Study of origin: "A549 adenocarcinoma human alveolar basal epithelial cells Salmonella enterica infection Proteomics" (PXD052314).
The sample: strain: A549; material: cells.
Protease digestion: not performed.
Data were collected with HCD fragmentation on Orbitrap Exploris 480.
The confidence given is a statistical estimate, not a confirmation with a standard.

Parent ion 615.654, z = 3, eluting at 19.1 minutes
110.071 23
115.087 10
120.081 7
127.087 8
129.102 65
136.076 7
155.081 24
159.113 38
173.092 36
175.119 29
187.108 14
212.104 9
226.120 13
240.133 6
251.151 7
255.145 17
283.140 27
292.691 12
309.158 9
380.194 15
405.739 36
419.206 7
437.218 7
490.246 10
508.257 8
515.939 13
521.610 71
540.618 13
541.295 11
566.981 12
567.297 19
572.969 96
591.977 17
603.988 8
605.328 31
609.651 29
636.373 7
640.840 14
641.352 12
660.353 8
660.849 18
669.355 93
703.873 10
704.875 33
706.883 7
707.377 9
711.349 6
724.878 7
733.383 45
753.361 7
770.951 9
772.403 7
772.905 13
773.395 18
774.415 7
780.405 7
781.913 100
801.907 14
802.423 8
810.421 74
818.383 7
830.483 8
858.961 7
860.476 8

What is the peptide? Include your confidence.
{"AGPGPGAGAGAAAEPEPRRR": "very strong"}

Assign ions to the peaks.
127.087 = internal GP-CO, 155.081 = internal GP, 175.119 = y1, 212.104 = internal GPG, 226.120 = b3, 255.145 = a4, 283.140 = b4, 292.691 = y4²⁺, 309.158 = internal GPGP, 380.194 = b5, 405.739 = y6²⁺, 419.206 = b6-H2O, 437.218 = b6, 490.246 = b7-H2O, 508.257 = b7, 540.618 = y17³⁺, 541.295 = y9²⁺, 572.969 = y18³⁺, 591.977 = y19³⁺, 605.328 = y11²⁺, 609.651 = p-H2O³⁺, 640.840 = y12²⁺, 660.353 = y13-H2O²⁺, 660.849 = y13-NH3²⁺, 669.355 = y13²⁺, 704.875 = y14²⁺, 724.878 = y15-NH3²⁺, 733.383 = y15²⁺, 772.905 = y16-H2O²⁺, 773.395 = y16-NH3²⁺, 781.913 = y16²⁺, 801.907 = y17-NH3²⁺, 810.421 = y17²⁺, 858.961 = y18²⁺